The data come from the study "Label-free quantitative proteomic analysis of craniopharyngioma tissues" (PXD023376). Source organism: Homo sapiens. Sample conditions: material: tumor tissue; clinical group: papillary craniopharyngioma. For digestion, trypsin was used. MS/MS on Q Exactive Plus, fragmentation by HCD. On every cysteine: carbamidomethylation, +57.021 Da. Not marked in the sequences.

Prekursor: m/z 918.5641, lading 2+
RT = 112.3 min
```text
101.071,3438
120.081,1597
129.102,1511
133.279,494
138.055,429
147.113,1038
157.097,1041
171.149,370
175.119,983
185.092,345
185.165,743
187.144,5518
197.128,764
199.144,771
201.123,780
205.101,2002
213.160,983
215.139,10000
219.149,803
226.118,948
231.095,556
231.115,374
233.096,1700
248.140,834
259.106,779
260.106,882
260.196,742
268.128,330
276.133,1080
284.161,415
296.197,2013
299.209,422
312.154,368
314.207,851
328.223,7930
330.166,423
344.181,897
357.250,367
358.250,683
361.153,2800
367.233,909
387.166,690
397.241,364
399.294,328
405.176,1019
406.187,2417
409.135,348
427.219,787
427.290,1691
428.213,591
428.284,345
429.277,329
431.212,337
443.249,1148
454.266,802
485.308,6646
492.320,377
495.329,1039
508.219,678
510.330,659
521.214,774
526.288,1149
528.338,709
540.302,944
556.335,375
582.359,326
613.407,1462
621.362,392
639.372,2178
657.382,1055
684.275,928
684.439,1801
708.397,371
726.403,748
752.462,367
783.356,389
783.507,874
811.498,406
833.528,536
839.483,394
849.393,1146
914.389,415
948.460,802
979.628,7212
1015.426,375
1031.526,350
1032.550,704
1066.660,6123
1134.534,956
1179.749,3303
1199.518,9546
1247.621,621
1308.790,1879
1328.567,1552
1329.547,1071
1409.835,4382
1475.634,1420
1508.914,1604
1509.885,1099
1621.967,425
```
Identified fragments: 147.11 (y1) | 260.20 (y2) | 485.31 (y4) | 613.41 (y5) | 684.44 (y6) | 783.51 (y7) | 979.63 (y9) | 1066.66 (y10) | 1179.75 (y11) | 1308.79 (y12) | 1409.84 (y13) | 1508.91 (y14) | 811.50 (y15(2+)) | 215.14 (b2) | 328.22 (b3) | 427.29 (b4) | 528.34 (b5) | 657.38 (b6) | 129.10 (y1-H2O) | 197.13 (b2-H2O) | 510.33 (b5-H2O) | 639.37 (b6-H2O) | 752.46 (b7-H2O) | 839.48 (b8-H2O) | 187.14 (a2) | 399.29 (a4) | 157.10 (internal-SP-CO) | 171.15 (internal-VV-CO) | 185.09 (internal-SP) | 185.17 (internal-IV-CO) | 199.14 (internal-VV) | 201.12 (internal-VT) | 213.16 (internal-IV) | 226.12 (internal-PQ) | 284.16 (internal-SPV) | 296.20 (internal-PVV) | 299.21 (internal-VAK) | 312.15 (internal-VTE-H2O) | 314.21 (internal-IVT) | 330.17 (internal-VTE) | 344.18 (internal-TEL) | 367.23 (internal-PVVA) | 397.24 (internal-LSPV) | 427.22 (internal-ELSP) | 431.21 (internal-TELS) | 443.25 (internal-IVTE) | 495.33 (internal-PVVAK) | 101.07 (Imm-Q)
Candidate sequences:
- TIIVTELSPVVAKPQIK [0.99]
Mods: none; Elemental formula: C85H150N20O24; Error: +0.3 ppm; Backbone bonds with an ion: 13 of 16; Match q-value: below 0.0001; Protein match: Cell adhesion molecule CEACAM1 (CEACAM1, P13688); Position in protein: 315-331; Protein's organism: Homo sapiens; Neutral mass: 1835.114 Da; Stretches of unproven order: T1-I2, P9-V10, P14-Q15
Likely co-fragmented peptide: TPSAAYLWVGTGASEAEK [z=2] - 428.21 (b5) | 849.39 (y9) | 948.46 (y10) | 1134.53 (y11) | 1247.62 (y12)